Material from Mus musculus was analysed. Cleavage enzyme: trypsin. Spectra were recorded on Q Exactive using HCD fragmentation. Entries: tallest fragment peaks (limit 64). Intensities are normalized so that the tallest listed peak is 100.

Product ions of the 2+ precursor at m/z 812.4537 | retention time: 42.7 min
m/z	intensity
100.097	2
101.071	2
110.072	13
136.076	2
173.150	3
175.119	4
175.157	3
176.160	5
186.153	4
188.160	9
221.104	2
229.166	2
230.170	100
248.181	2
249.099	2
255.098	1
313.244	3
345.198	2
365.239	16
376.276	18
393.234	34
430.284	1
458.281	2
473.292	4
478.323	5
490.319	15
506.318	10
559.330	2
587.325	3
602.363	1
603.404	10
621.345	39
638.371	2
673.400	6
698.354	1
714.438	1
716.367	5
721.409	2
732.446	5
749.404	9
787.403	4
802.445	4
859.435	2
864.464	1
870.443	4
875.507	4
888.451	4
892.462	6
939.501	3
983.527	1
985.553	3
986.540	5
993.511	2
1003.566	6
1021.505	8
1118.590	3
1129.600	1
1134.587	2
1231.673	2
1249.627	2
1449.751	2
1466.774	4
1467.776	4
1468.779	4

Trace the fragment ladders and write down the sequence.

Precursor m/z 812.4537 at 2+ works out to 1622.893 Da neutral mass.

y fragments, read from the C-terminus, starting with one water and one proton (19.018):
y1 376.276: +357.258 = K(+229.16)
y2 490.319: +114.043 = N
y3 603.404: +113.085 = L/I
y4 732.446: +129.042 = E
y5 875.507: +143.061 = E(+14.02)
y6 1003.566: +128.059 = Q
y7 1118.590: +115.024 = D
y8 1231.673: +113.083 = L/I
Step from the last y ion to MH+: 392.23 = Y with the terminal +229.16

b series, N-terminal residue first, counted from a proton (1.007):
b1 393.234: +392.227 = Y with the terminal +229.16
b2 506.318: +113.084 = L/I
b3 621.345: +115.027 = D
b4 749.404: +128.059 = Q
b5 892.462: +143.058 = E(+14.02)
b6 1021.505: +129.043 = E
b7 1134.587: +113.082 = L/I
Subtracting water and the last b ion from MH+: 471.30 = a gap, perhaps K(+229.16) + N

The spectrum is assigned to [TMT6plex]-YIDQE[Methyl]ELNK[TMT6plex], calculated mass 1622.892 Da. The ladders do not distinguish L from I.

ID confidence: probable
Assigned peaks: 376.276 [y1]; 490.319 [y2]; 603.404 [y3]; 732.446 [y4]; 875.507 [y5]; 1003.566 [y6]; 1118.590 [y7]; 1231.673 [y8]; 393.234 [b1]; 506.318 [b2]; 621.345 [b3]; 749.404 [b4]; 892.462 [b5]; 1021.505 [b6]; 1134.587 [b7]; 473.292 [y2-NH3]; 714.438 [y4-H2O]; 985.553 [y6-H2O]; 986.540 [y6-NH3]; 365.239 [a1]; 478.323 [a2]; 721.409 [a4]; 864.464 [a5]; 993.511 [a6]; 101.071 [immonium Q]; 136.076 [immonium Y]; 230.170 [whole tag]